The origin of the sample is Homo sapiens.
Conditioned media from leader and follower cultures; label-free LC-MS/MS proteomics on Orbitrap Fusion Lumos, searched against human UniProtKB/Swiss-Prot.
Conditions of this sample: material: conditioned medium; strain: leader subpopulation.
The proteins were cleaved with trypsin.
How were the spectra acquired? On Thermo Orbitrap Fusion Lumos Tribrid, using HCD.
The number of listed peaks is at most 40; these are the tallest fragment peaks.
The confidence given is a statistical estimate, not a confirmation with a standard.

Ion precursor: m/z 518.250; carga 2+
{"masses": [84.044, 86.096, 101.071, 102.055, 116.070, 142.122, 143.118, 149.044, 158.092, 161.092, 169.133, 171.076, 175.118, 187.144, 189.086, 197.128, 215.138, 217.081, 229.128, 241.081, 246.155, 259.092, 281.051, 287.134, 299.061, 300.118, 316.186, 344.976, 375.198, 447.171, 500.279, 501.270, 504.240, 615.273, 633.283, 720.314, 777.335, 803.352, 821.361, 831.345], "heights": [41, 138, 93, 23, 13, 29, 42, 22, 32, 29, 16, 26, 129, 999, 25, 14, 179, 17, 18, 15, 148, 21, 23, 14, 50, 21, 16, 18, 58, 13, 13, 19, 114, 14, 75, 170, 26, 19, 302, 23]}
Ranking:
- TLTSEEEAR (0.99)
Molecular formula: C41H70N12O19; Theoretical neutral mass: 1034.4880 Da; Explained intensity: 86%; Bond coverage: 7 of 8; Organism: Homo sapiens; Measured neutral mass: 1034.485 Da; Specificity: one end was not made by the enzyme; Order taken from the database: T1-L2
Identified fragments: immonium E-H2O at 84.044, immonium L/I at 86.096, immonium E at 102.055, y(1)-NH3 at 158.092, TS-CO internal at 161.092, TS-H2O internal at 171.076, y(1) at 175.118, a(2) at 187.144, TS internal at 189.086, b(2)-H2O at 197.128, b(2) at 215.138, SE internal at 217.081, y(2)-NH3 at 229.128, EE-H2O internal at 241.081, y(2) at 246.155, EE internal at 259.092, b(3) at 316.186, y(3) at 375.198, TSEE internal at 447.171, y(4) at 504.240, y(5)-H2O at 615.273, y(5) at 633.283, y(6) at 720.314, y(7)-H2O at 803.352, y(7) at 821.361